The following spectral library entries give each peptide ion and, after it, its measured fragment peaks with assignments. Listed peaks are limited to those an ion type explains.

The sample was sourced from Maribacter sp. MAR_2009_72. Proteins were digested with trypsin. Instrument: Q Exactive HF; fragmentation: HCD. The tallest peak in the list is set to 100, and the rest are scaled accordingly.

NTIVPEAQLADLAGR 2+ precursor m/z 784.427
158.093 = 4 y1-NH3
175.119 = 7 y1
188.103 = 4 a2
197.129 = 3 int VP
198.087 = 8 b2-H2O
216.098 = 21 b2
227.102 = 2 int PE
301.187 = 10 a3
311.172 = 22 b3-H2O
329.182 = 32 b3
416.262 = 9 y4
428.252 = 5 b4
570.804 = 10 y11^2
602.330 = 4 y6
715.410 = 3 y7
843.471 = 2 y8
914.508 = 8 y9
1140.601 = 100 y11
1239.668 = 15 y12
1352.757 = 2 y13
P(correct): 0.99

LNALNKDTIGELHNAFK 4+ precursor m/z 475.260
147.113 = 52 y1
157.134 = 37 int AL-CO
158.092 = 36 int NA-CO
183.113 = 53 y3^2
185.129 = 18 int AL
186.088 = 23 int NA
187.071 = 10 int GE
187.144 = 23 int TI-CO
200.140 = 14 a2
211.108 = 34 b2-NH3
215.139 = 10 int TI
228.134 = 67 b2
243.145 = 17 int NK
251.151 = 10 int LH
252.109 = 13 int HN
282.145 = 11 b3-NH3
294.181 = 32 y2
299.171 = 32 b3
308.664 = 28 y5^2
358.172 = 13 int NKD
365.206 = 48 y6^2
436.230 = 11 int LHNA
458.237 = 51 y8^2
470.216 = 11 int HNAF
479.263 = 61 y4
496.264 = 13 y13^3
514.778 = 13 y9^2
533.952 = 10 y14^3
557.630 = 26 y15^3
616.320 = 66 y5
622.819 = 15 y11^2
686.863 = 21 y12^2
729.404 = 34 y6
743.886 = 24 y13^2
853.447 = 14 b8-NH3
915.466 = 100 y8
1028.551 = 11 y9
1129.598 = 13 y10
P(correct): 0.99

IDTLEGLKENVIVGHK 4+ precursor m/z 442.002
129.102 = 71 y1-H2O
130.086 = 26 y1-NH3
147.113 = 44 y1
201.123 = 46 a2
229.118 = 32 b2
266.161 = 17 y2-H2O
284.169 = 29 y2
294.156 = 23 int VGH
312.160 = 28 b3-H2O
330.167 = 19 b3
341.193 = 44 y3
422.251 = 12 y4-H2O
440.261 = 100 y4
512.302 = 18 y9^2
553.345 = 41 y5
597.358 = 29 y11^2
652.869 = 21 y12-H2O^2
661.877 = 32 y12^2
718.414 = 13 y13^2
766.455 = 9 y7
895.489 = 14 y8
1113.582 = 18 b10
P(correct): 0.99

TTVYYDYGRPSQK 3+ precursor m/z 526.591
129.102 = 23 y1-H2O
130.086 = 60 y1-NH3
136.075 = 100 immonium Y
147.112 = 15 y1
175.107 = 46 a2
185.092 = 31 b2-H2O
203.102 = 29 b2
235.144 = 41 int VY-CO
251.102 = 5 int YD-CO
263.138 = 16 int VY
279.097 = 6 int YD
284.160 = 14 b3-H2O
299.138 = 33 int YY-CO
327.133 = 6 int YY
418.225 = 18 y7^2
442.162 = 12 int YYD
459.257 = 10 y4
475.738 = 12 y8^2
557.268 = 38 y9^2
630.290 = 4 y10-NH3^2
638.800 = 49 y10^2
672.376 = 23 y6
688.334 = 20 y11^2
835.441 = 38 y7
933.437 = 8 y8-NH3
950.466 = 51 y8
1096.513 = 4 y9-NH3
1113.530 = 39 y9
1276.600 = 9 y10
P(correct): 0.99